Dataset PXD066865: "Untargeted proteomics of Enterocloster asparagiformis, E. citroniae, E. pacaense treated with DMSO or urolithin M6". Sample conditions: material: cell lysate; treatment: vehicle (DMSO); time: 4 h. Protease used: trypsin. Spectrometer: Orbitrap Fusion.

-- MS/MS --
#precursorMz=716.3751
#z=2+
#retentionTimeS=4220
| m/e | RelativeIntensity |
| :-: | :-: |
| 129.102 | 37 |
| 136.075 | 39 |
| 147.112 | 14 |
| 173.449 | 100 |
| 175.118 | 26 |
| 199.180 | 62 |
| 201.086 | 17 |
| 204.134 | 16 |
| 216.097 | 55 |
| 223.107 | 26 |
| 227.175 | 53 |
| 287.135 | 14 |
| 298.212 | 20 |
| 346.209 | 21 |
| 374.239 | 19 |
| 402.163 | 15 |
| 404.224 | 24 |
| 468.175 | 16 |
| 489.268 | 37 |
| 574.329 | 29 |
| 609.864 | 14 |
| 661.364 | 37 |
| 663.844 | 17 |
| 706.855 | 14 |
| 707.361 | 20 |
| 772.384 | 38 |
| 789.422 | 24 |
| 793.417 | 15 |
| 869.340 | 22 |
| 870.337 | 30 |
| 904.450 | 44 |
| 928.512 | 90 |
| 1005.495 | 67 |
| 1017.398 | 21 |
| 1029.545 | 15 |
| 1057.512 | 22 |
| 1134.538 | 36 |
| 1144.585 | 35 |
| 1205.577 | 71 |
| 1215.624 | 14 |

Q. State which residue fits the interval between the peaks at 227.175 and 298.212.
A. A residue mass of 71.037, that of alanine (A), matches the observed gap of 71.037.

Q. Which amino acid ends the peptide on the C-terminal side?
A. That is arginine (R).

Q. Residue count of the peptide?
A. A total of 14 residues.

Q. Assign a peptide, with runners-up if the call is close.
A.
1. LLAETDQSGLTGAR (secure)

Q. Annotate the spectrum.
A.
m/z 175.12: y1
m/z 404.22: y4
m/z 574.33: y6
m/z 661.36: y7
m/z 789.42: y8
m/z 904.45: y9
m/z 1005.50: y10
m/z 1134.54: y11
m/z 1205.58: y12
m/z 227.18: b2
m/z 298.21: b3
m/z 772.38: y8-NH3
m/z 199.18: a2
m/z 707.36: p-H2O 2+
m/z 201.09: internal-AE
m/z 216.10: internal-QS

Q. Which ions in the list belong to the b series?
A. b2 and b3.

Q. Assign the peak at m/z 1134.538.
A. m/z: 1134.538 | Ion: y11 | Description: the last 11 residues (ETDQSGLTGAR), charge 1+